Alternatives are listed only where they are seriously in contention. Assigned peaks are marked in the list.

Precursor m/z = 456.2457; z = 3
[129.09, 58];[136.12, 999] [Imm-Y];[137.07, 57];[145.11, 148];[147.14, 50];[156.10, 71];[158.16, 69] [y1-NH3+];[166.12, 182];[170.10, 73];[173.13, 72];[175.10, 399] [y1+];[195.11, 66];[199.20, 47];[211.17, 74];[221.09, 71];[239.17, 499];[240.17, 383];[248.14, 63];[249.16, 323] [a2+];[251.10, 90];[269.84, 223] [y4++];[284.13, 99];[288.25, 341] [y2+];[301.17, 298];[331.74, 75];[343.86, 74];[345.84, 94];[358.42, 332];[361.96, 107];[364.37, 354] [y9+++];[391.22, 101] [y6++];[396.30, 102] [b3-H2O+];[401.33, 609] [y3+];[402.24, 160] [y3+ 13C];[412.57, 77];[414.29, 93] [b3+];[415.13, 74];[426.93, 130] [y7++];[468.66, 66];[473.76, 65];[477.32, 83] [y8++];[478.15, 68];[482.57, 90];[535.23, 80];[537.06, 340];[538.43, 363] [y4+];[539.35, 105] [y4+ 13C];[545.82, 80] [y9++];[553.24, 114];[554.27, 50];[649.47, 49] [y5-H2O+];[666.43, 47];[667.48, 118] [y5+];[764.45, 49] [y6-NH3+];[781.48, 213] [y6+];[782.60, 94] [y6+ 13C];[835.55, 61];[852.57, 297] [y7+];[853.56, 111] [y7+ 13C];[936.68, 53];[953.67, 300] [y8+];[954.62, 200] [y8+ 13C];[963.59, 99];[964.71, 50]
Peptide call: LYHTANEHLLR (confidence 99%)
Mods: none | Elemental formula: C61H95N19O17 | Error: -0.0 ppm | Intensity explained: 57% | Cleavages seen: 9 of 10 | Observed mass: 1365.715 Da | Residues the ladder does not order: L1-Y2

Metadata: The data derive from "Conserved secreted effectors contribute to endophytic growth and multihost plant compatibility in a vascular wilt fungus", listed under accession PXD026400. The sample originates from Fusarium oxysporum f. sp. lycopersici 4287. The sample: strain: 4287; extract: secreted proteins, 3 kDa cutoff concentrate, in-gel trypsin digest. Protease used: trypsin. The mass spectrometer used for acquisition was LTQ Orbitrap Elite. Fragments were measured at unit resolution, so match them within 0.5 m/z.